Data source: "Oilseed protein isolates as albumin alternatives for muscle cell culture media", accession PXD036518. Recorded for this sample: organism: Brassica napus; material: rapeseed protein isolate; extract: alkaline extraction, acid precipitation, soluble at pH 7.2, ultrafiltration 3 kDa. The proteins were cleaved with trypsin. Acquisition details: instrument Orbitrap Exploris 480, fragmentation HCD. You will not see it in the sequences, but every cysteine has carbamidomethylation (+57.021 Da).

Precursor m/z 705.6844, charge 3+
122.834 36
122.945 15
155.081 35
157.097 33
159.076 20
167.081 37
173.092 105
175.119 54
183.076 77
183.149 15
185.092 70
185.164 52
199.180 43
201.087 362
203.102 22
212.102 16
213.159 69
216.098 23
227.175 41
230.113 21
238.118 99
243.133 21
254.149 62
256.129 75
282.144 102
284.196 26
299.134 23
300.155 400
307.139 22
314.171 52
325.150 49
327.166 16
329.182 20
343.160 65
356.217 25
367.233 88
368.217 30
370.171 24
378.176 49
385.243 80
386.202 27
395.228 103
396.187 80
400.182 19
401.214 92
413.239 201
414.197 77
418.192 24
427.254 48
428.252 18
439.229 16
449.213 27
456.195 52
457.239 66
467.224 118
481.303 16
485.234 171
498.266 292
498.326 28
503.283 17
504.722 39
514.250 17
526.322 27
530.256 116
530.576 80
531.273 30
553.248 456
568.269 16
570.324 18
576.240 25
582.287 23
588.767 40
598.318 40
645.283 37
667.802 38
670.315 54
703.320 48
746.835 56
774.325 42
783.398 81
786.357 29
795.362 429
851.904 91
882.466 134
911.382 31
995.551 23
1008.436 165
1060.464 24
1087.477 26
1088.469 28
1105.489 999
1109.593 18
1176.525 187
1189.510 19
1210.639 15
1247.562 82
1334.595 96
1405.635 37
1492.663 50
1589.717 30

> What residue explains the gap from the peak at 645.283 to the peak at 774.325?
The interval measures 129.042 and matches glutamate (E), residue mass 129.043.

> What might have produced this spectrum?
EAVILPSASAAPPHEDEPER 0.99

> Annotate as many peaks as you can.
int. PS-28 = 157.097, int. SA = 159.076, int. PS-18 = 167.081, a2 = 173.092, y1 = 175.119, b2-18 = 183.076, int. PS = 185.092, int. VI-28 = 185.164, int. IL-28 = 199.180, b2 = 201.087, int. ASA-18 = 212.102, int. VI = 213.159, int. IL = 227.175, int. ASA = 230.113, int. PSA-18 = 238.118, int. PSA = 256.129, b3-18 = 282.144, int. AVI = 284.196, b3 = 300.155, int. SAAP = 327.166, int. PSAS = 343.160, a4 = 385.243, b4-18 = 395.228, y3 = 401.214, b4 = 413.239, int. PSASA = 414.197, y7^2 = 456.195, int. PSASAA = 485.234, a5 = 498.326, y8^2 = 504.722, b5 = 526.322, y4 = 530.256, y9^2 = 553.248, int. PPHED = 576.240, y10^2 = 588.767, y5 = 645.283, y12^2 = 667.802, y13^2 = 703.320, y14^2 = 746.835, y6 = 774.325, y15-18^2 = 786.357, y15^2 = 795.362, y16^2 = 851.904, y7 = 911.382, y8 = 1008.436, y9-18 = 1087.477, y9-17 = 1088.469, y9 = 1105.489, y10 = 1176.525, y11 = 1247.562, y12 = 1334.595, y13 = 1405.635, y14 = 1492.663, y15 = 1589.717

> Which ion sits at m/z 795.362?
m/z 795.362, ion y15^2, the last 15 residues (PSASAAPPHEDEPER), charge 2+.

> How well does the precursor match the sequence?
Computed m/z 705.6833, giving +1.6 ppm error.

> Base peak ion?
m/z 1105.489 is due to y9, that is, the last 9 residues (PPHEDEPER), charge 1+.

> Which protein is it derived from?
BnaC04g15710D protein (BnaC04g15710D, A0A078FTS7, Brassica napus), residues 445 to 464.